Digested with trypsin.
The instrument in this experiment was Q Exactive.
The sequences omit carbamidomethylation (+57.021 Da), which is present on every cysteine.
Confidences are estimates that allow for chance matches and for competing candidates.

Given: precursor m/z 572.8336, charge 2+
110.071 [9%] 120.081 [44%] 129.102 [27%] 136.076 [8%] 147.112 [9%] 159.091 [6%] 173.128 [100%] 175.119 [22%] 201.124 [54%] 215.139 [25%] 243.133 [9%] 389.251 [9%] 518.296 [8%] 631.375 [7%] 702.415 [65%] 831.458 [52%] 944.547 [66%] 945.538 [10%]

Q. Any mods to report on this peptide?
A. No, nothing to report.

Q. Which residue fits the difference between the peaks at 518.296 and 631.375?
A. The interval measures 113.079 and matches leucine or isoleucine (L/I), residue mass 113.084.

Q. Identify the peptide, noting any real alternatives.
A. TVLEALETLR, probability 99%

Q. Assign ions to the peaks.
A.
mz,ion
173.128,a2
175.119,y1
201.124,b2
215.139,int. TL
243.133,int. LE
389.251,y3
518.296,y4
631.375,y5
702.415,y6
831.458,y7
944.547,y8

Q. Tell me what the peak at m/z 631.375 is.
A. For m/z 631.375, the assignment is y5: the last 5 residues (LETLR), charge 1+.

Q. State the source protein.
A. Small ribosomal subunit protein bS20c (LOC101261139, A0A3Q7HGV5), residues 102 to 111.